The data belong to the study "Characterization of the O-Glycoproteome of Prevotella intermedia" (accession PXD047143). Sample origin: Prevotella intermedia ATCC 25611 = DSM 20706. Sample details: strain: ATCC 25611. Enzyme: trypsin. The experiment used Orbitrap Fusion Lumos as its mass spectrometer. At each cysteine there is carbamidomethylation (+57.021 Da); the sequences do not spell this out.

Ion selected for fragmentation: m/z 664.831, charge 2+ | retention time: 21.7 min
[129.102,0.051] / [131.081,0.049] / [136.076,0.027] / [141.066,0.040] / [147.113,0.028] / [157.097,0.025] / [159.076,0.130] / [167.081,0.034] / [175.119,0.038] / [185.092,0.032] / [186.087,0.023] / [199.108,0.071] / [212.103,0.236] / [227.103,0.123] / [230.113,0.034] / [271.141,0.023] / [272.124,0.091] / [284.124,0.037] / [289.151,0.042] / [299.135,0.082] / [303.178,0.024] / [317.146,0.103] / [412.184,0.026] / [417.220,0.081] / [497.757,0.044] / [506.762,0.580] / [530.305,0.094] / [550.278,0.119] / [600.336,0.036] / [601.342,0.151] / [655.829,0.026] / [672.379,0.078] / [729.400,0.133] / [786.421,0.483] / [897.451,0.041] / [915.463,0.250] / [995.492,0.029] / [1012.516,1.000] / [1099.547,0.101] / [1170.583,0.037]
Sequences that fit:
1. GTASPEGGAALNQR (confidence 99%)
Modified residues: none | Backbone bonds with an ion: 12 of 13 | Peptide ends: one end was not made by the enzyme | Order taken from the database: G1-T2
Interpreted peaks:
  131.081 a2
  141.066 b2-H2O
  157.097 SP-CO internal
  159.076 b2
  167.081 SP-H2O internal
  175.119 y1
  185.092 SP internal
  186.087 GGA internal
  199.108 PE-CO internal
  212.103 b3-H2O
  227.103 PE internal
  230.113 b3
  284.124 PEG internal
  289.151 a4
  299.135 b4-H2O
  303.178 y2
  317.146 b4
  412.184 PEGGA internal
  417.220 y3
  497.757 y10-H2O^2+
  506.762 y10^2+
  530.305 y4
  550.278 y11^2+
  601.342 y5
  655.829 precursor-H2O^2+
  672.379 y6
  729.400 y7
  786.421 y8
  897.451 y9-H2O
  915.463 y9
  995.492 y10-NH3
  1012.516 y10
  1099.547 y11
  1170.583 y12